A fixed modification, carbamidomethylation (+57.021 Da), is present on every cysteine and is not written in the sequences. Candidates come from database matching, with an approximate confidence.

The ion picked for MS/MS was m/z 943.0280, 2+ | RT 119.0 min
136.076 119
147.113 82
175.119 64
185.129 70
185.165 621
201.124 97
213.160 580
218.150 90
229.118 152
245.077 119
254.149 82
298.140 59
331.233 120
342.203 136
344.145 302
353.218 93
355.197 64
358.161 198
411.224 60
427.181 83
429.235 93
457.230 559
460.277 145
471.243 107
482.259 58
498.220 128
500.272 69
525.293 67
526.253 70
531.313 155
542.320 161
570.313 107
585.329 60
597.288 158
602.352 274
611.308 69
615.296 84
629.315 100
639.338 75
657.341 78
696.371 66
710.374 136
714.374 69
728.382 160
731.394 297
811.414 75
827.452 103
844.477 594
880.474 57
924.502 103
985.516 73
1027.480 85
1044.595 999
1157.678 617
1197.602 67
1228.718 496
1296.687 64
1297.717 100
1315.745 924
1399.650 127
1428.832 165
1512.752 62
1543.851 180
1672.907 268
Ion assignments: 1044.60 y10, 1315.75 y13, 185.17 a2, 1157.68 y11, 844.48 y8, 213.16 b2, 457.23 b4, 1228.72 y12, 344.15 int. VED, 731.39 y7, 602.35 y6, 1672.91 y16, 358.16 int. EDL, 1543.85 y15, 1428.83 y14, 542.32 a5, 728.38 b7, 531.31 y5, 229.12 int. VE, 460.28 y4, 342.20 b3, 710.37 b7-H2O, 331.23 y3, 245.08 int. ED, 570.31 b5, 924.50 b9-H2O, 827.45 y8-NH3, 201.12 y2-NH3, 429.24 a4, 218.15 y2, 147.11 y1, 657.34 b6, 639.34 b6-H2O, 185.13 int. AL, 714.37 y7-NH3, 585.33 y6-NH3
Assignment: IVEDLSALTVLEAAELAK, very strong
Molecular formula: C84H145N19O29; Bonds covered: 15 of 17; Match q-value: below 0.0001; Measured neutral mass: 1884.041 Da; Stretches of unproven order: I1-V2, T9-V10

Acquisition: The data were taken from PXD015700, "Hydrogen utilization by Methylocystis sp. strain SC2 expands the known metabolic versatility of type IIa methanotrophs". The sample was taken from Methylocystis hydrogenophila. Sample conditions: strain: SC2; material: cells. Protease: trypsin. Data acquired on Q Exactive.